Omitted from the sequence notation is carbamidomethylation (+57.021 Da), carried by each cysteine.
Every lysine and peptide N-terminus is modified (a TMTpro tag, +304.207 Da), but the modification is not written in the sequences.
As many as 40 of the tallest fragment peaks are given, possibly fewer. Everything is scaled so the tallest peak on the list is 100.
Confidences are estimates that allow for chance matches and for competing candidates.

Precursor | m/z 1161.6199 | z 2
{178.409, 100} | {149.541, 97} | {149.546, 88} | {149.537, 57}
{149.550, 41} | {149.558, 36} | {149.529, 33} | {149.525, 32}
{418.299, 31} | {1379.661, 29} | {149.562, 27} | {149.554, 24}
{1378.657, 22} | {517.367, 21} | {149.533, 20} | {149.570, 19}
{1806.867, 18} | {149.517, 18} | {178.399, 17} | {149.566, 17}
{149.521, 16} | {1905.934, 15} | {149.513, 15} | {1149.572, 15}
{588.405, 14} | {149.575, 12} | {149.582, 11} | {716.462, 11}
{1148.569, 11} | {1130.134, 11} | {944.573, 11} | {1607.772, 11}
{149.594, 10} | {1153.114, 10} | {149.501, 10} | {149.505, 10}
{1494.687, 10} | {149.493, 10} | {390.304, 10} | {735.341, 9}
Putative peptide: LVAQLDTEGVGSLGPGYEGR
Chance of being right: 90%
Explained intensity: 19%; Backbone bonds with an ion: 7 of 19; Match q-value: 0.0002; Source protein: Immunoglobulin superfamily member 8 (IGSF8, Q969P0); Organism: Homo sapiens; Residues the ladder does not order: L5-D6, T7-E8, G9-L13, G14-R20
Fragment assignments:
{178.409, 100} "none" | {149.541, 97} "none" | {149.546, 88} "none" | {149.537, 57} "none"
{149.550, 41} "none" | {149.558, 36} "none" | {149.529, 33} "none" | {149.525, 32} "none"
{418.299, 31} "b(1)+" | {1379.661, 29} "y(14)+ M+1" | {149.562, 27} "none" | {149.554, 24} "none"
{1378.657, 22} "y(14)+" | {517.367, 21} "b(2)+" | {149.533, 20} "none" | {149.570, 19} "none"
{1806.867, 18} "none" | {149.517, 18} "none" | {178.399, 17} "none" | {149.566, 17} "none"
{149.521, 16} "none" | {1905.934, 15} "none" | {149.513, 15} "none" | {1149.572, 15} "y(12)+ M+1"
{588.405, 14} "b(3)+" | {149.575, 12} "none" | {149.582, 11} "none" | {716.462, 11} "b(4)+"
{1148.569, 11} "y(12)+" | {1130.134, 11} "none" | {944.573, 11} "b(6)+" | {1607.772, 11} "none"
{149.594, 10} "none" | {1153.114, 10} "none" | {149.501, 10} "none" | {149.505, 10} "none"
{1494.687, 10} "none" | {149.493, 10} "none" | {390.304, 10} "a(1)+" | {735.341, 9} "y(7)+"

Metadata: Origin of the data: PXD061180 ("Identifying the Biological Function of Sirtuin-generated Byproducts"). Organism of origin: Homo sapiens. Experimental condition: strain: HCT116; material: cell lysate; extract: soluble fraction after 48-58 °C heat gradient; multiplexed treatments: water control, O-acetyl-ADP-ribose, ADP-ribose, nicotinamide, NAD, AMP (1 mM each). Enzymatic digestion was performed using trypsin. Note that the data were acquired on Orbitrap Fusion Lumos with HCD fragmentation.